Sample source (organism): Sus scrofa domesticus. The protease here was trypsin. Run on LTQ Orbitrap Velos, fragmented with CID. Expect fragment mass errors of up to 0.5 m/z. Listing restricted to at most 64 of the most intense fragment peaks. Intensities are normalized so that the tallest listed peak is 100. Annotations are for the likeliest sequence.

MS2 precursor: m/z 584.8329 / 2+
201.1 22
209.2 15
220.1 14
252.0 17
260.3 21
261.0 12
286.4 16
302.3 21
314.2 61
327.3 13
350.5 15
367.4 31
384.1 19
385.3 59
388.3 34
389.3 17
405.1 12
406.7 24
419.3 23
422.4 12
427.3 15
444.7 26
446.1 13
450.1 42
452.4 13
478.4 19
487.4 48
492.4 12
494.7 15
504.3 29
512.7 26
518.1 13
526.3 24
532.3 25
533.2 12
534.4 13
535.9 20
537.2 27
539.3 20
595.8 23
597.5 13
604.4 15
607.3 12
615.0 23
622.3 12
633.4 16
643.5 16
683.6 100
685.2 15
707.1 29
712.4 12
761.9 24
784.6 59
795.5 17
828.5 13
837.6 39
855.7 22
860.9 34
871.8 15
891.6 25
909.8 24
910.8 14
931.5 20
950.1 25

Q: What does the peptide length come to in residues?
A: It has 12 residues.

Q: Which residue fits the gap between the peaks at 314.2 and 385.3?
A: Observed difference: 71.1. Matching residue: alanine (A). Residue mass: 71.0.

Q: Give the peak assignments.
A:
683.6,y7
314.2,b3
385.3,b4
784.6,y8
487.4,y5
388.3,y4
891.6,b10-18
855.7,y9
260.3,y2

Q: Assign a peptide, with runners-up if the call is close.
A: (+42.01)-AAEATPVVGALK
Match probability: 99%